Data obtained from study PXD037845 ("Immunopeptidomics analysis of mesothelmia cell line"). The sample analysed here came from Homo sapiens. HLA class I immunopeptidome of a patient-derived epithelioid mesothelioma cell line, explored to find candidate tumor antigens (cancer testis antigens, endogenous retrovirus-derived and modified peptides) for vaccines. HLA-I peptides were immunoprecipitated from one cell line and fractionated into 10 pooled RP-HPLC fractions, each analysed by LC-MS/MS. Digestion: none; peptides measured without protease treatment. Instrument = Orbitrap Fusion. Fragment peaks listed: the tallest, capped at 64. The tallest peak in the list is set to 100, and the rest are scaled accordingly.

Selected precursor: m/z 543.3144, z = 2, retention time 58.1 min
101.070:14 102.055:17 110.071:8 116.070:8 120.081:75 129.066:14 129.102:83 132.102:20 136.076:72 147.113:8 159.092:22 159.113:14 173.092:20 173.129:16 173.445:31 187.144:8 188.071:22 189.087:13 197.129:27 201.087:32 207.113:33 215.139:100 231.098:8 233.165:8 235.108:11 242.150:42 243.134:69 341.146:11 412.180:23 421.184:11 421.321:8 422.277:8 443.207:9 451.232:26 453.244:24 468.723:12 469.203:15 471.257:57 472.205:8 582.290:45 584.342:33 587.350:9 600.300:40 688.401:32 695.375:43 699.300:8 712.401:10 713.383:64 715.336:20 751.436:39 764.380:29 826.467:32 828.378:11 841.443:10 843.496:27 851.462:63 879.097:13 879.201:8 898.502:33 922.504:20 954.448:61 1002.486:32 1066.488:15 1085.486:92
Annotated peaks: y1 +I 132.102; y7 843.496; b2 +LE 243.134; b4 +ND 472.205; b5 +K 600.300; b6 +I 713.383; b7 +L 826.467; y2-H2O 242.150; b5-H2O 582.290; b6-H2O 695.375; a2 215.139; NDKI internal 471.257; immonium Q 101.070; immonium E 102.055
Assignment: LENDKILQI
P(correct): 0.90
Could also be: LEAQTGLQIL (confidence 0.05)
Calculated monoisotopic mass: 1084.6128 Da
Mass error: +1.3 ppm
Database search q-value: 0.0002
Taxon: Homo sapiens